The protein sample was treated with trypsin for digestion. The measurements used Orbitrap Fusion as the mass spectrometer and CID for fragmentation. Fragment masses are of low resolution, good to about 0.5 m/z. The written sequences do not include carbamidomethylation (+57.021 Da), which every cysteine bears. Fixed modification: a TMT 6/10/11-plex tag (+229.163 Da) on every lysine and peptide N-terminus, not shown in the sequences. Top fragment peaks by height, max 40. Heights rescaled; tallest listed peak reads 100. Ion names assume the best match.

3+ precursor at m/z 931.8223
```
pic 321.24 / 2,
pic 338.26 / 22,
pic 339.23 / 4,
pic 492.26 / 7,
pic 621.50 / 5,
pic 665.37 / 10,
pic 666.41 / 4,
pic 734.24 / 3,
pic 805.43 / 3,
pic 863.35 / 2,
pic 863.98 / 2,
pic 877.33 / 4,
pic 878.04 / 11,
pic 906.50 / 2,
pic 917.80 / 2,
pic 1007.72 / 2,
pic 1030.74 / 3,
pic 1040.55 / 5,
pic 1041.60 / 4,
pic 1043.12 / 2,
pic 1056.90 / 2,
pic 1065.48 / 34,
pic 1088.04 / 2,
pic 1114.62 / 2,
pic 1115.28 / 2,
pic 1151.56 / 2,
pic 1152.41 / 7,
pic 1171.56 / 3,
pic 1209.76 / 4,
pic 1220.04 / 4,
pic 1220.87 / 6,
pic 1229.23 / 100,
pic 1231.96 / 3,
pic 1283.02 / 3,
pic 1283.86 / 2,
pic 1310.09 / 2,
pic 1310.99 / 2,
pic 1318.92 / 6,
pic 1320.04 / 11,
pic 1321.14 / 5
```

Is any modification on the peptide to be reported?
No, none.

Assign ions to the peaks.
338.26 -> y2 | 492.26 -> b2 | 665.37 -> y5 | 666.41 -> y5+i | 805.43 -> b5 | 906.50 -> b6 | 1030.74 -> y15(2+) | 1040.55 -> y8 | 1041.60 -> y8+i | 1065.48 -> b14(2+) | 1151.56 -> y17(2+)

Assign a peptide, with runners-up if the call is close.
- FDEIATTFQNKPYDVLDYR	near certain, 99%

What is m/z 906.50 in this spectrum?
At m/z 906.50: b6, corresponding to the first 6 residues (FDEIAT), charge 1+.

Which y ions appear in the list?
y2, y5, y8, y15 and y17.

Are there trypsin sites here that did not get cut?
Missed sites: 0.